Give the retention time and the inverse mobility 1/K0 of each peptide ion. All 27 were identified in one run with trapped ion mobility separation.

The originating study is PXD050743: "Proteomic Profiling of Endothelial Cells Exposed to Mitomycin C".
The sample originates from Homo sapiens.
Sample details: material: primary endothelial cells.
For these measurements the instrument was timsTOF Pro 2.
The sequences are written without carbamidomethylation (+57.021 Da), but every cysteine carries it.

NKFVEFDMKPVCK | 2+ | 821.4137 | 25.9 min | 1.073
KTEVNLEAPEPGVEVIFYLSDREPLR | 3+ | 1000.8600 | 58.1 min | 1.174
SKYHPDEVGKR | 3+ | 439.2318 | 5.8 min | 0.757
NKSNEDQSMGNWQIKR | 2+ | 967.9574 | 14.8 min | 1.134
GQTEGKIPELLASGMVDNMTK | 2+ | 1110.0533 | 47.0 min | 1.247
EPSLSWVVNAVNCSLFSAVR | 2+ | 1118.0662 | 63.1 min | 1.263
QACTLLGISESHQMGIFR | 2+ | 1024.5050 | 46.0 min | 1.295
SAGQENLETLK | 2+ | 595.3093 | 14.9 min | 0.906
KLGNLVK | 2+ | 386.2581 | 10.7 min | 0.755
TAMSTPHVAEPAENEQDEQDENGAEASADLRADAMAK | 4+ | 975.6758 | 26.0 min | 1.098
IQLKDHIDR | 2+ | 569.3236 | 10.8 min | 0.919
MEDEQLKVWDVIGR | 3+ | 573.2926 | 44.7 min | 0.794
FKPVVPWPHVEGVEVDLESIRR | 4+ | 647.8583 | 51.5 min | 0.926
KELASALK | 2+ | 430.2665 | 9.6 min | 0.791
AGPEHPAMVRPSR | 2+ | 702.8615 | 8.7 min | 0.979
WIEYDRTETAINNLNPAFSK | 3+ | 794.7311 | 42.4 min | 0.916
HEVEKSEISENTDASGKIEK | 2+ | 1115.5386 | 9.2 min | 1.226
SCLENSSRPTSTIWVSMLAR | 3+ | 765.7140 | 48.0 min | 1.034
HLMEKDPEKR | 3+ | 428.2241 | 6.0 min | 0.731
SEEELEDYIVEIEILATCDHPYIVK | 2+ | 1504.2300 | 62.5 min | 1.515
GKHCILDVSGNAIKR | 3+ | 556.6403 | 16.1 min | 0.857
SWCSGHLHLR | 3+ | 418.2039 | 15.5 min | 0.726
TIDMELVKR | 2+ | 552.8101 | 22.3 min | 0.904
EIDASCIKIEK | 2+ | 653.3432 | 20.2 min | 0.970
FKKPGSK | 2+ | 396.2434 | 2.1 min | 0.734
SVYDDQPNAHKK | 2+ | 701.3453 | 6.5 min | 0.971
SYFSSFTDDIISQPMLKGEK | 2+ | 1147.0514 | 53.7 min | 1.303